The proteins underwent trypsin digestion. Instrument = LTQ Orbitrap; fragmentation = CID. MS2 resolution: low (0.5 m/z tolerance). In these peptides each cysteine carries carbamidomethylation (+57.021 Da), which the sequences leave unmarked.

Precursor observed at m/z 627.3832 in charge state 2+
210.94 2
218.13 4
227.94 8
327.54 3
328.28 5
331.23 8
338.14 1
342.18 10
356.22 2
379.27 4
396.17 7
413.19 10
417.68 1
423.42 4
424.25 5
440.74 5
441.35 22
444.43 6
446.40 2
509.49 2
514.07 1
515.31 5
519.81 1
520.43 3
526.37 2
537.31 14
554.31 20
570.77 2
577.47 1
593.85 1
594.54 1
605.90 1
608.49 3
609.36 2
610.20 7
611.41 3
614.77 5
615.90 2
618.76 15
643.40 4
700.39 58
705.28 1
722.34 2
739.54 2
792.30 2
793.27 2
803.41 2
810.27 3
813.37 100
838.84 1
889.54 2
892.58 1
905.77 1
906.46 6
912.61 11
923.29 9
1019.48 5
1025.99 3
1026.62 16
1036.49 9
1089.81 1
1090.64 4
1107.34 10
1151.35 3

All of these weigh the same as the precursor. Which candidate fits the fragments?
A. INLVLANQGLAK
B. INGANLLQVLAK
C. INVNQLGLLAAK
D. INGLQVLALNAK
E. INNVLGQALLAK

E

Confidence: secure
Peaks accounted for: {"y2": 218.13, "y3": 331.23, "y4": 444.43, "y5": 515.31, "y6": 643.40, "y7": 700.39, "y8": 813.37, "y9": 912.61, "y10": 1026.62, "y11^2+": 570.77, "b2": 227.94, "b3": 342.18, "b4": 441.35, "b5": 554.31, "b7": 739.54, "b8": 810.27, "b9": 923.29, "b10": 1036.49, "b11": 1107.34, "b4-NH3": 424.25, "b5-NH3": 537.31, "b7-NH3": 722.34, "b8-NH3": 793.27, "b9-NH3": 906.46, "b10-NH3": 1019.48, "b11-NH3": 1090.64, "a4": 413.19, "a5": 526.37}